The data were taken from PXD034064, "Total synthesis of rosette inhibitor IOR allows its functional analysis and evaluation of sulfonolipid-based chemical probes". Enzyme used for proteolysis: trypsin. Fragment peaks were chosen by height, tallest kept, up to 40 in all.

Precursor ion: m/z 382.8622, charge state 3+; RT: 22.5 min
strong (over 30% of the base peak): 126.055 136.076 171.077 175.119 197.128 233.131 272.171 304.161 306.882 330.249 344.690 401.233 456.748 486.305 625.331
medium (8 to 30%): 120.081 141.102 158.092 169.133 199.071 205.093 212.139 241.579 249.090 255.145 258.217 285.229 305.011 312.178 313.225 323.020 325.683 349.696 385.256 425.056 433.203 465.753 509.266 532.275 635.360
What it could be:
1) ESELRVEER, probability 99%
Calculated monoisotopic mass: 1145.5677 Da
Precursor error: -2.5 ppm
Matched intensity: 39%
Backbone bonds with an ion: 8 of 8
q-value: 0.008
Source protein: branched-chain-amino-acid transaminase (ilvK, A0A918UR49)
Protein's organism: Echinicola pacifica
Measured neutral mass: 1145.565 Da
Residues whose order the peaks leave open: none
Annotation: [(175.12, "y1 +R"), (304.16, "y2 +E"), (433.20, "y3 +E"), (532.28, "y4 +V"), (344.69, "y5++ +R"), (401.23, "y6++ +L"), (465.75, "y7++ +E"), (509.27, "y8++ +S"), (158.09, "y1-NH3"), (456.75, "y7-H2O++"), (199.07, "b2-H2O")]